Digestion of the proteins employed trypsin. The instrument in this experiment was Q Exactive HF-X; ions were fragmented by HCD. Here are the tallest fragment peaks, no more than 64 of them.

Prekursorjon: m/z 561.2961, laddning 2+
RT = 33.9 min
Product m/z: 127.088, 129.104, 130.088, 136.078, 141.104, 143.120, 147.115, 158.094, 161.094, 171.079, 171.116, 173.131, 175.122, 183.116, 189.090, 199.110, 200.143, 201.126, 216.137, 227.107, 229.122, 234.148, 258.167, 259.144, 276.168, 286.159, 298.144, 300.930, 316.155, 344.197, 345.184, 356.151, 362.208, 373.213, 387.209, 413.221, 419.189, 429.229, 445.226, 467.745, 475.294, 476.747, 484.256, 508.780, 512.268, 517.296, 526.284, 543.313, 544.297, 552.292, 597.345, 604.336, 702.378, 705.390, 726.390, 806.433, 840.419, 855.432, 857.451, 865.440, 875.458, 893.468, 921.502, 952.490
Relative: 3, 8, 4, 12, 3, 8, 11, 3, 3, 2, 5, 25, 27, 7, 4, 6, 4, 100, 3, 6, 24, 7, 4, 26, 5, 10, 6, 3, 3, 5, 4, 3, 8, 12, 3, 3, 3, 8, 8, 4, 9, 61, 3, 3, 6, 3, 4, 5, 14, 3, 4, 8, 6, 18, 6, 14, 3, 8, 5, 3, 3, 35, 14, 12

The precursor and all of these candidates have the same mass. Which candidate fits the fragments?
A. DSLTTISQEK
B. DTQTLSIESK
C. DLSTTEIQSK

DLSTTEIQSK, choice C. The b and y ion matches total 5 for A, 2 for B and 10 for C.

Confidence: confident, 99%
Ion assignments: 147.115: y1+ | 234.148: y2+ | 362.208: y3+ | 475.294: y4+ | 604.336: y5+ | 705.390: y6+ | 806.433: y7+ | 893.468: y8+ | 229.122: b2+ | 316.155: b3+ | 129.104: y1-H2O+ | 130.088: y1-NH3+ | 216.137: y2-H2O+ | 344.197: y3-H2O+ | 345.184: y3-NH3+ | 875.458: y8-H2O+ | 298.144: b3-H2O+ | 201.126: a2+ | 552.292: prec-H2O++ | 161.094: internal ST-CO | 171.079: internal ST-H2O | 189.090: internal ST